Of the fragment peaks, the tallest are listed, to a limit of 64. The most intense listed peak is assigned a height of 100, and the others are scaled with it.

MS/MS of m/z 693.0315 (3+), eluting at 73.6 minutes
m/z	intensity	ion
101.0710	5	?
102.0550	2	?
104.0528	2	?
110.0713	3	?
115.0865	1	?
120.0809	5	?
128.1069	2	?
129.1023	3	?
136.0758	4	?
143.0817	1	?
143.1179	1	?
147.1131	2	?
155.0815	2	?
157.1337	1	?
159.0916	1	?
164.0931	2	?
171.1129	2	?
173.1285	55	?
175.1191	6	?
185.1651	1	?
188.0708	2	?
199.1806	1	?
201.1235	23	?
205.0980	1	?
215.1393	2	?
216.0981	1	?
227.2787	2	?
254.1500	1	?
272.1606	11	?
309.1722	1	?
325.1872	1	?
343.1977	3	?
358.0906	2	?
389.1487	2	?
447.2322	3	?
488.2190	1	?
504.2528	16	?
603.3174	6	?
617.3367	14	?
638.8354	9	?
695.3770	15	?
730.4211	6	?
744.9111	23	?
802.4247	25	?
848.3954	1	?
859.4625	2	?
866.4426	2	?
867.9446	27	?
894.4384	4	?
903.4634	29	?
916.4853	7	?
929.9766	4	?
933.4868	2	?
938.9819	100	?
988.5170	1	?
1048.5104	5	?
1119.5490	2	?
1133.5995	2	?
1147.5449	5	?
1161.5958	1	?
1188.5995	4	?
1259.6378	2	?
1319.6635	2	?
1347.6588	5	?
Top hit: none found

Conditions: Digestion was done with trypsin. Which fragmentation method? HCD.